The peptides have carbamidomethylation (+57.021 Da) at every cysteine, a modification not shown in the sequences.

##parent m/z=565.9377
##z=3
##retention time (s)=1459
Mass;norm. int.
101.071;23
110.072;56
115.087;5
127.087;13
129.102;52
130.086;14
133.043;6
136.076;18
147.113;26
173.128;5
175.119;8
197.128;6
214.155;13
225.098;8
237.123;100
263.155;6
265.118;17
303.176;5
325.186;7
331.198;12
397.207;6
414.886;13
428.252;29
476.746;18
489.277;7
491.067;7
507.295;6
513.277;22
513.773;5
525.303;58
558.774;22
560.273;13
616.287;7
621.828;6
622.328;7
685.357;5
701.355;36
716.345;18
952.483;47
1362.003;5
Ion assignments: 110.072: imm(H), 129.102: y_1-H2O, 130.086: y_1-NH3, 136.076: imm(Y), 147.113: y_1, 225.098: internal-SH, 237.123: a_2, 263.155: y_5^2, 265.118: b_2, 331.198: y_3, 428.252: y_4, 507.295: y_5-H2O, 525.303: y_5, 558.774: y_10^2, 616.287: y_11^2, 716.345: y_13^2
Match: TYTVN[+0.9840]HETSHPPPSK [99%]
Modifications: deamidation on N5 | Molecular formula: C74H110N20O26 | Theoretical neutral mass: 1694.7900 Da | Intensity explained: 61% | Cleavages seen: 7 of 14 | Source protein: Calmin (CLMN, Q96JQ2) | Species: Homo sapiens | Neutral mass: 1694.791 Da

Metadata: Source species: Homo sapiens. Recorded for this sample: material: ejaculated spermatozoa. The protein sample was treated with trypsin for digestion. These are HCD spectra.